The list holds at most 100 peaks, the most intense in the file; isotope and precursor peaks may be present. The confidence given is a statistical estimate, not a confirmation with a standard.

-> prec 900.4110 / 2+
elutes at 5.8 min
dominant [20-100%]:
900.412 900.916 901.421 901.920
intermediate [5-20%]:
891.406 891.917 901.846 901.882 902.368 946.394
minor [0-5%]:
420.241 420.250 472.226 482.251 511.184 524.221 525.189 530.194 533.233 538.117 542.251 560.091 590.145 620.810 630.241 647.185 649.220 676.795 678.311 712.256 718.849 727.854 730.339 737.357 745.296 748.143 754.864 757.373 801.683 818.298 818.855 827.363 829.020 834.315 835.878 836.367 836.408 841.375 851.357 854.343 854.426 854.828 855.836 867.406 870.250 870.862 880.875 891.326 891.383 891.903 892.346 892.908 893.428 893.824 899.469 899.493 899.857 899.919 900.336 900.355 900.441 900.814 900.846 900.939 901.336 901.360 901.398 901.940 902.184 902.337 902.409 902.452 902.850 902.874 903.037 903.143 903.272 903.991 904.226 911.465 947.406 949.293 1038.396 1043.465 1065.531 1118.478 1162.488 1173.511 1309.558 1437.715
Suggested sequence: EESSQEQKPEHASSVK (tentative)
Observed mass: 1798.807 Da
Peak assignments:
  420.241 y4+
  718.849 y13-H2O++
  727.854 y13++
  757.373 y7+
  818.298 b7+
  818.855 b15-NH3++
  827.363 b15++
  835.878 y15++
  836.408 y8-H2O+
  854.426 y8+
  891.406 parent-H2O++
  891.903 parent-H2O++ isotope
  900.412 parent++
  946.394 b8+
  947.406 b8+ isotope
  1043.465 b9+
  1309.558 b11+
  1437.715 y13-NH3+

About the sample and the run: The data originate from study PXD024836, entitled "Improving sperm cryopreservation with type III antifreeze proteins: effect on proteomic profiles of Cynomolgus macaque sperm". Sample details: organism: Macaca fascicularis; material: sperm. Proteins were digested with trypsin. Instrument of acquisition: timsTOF Pro.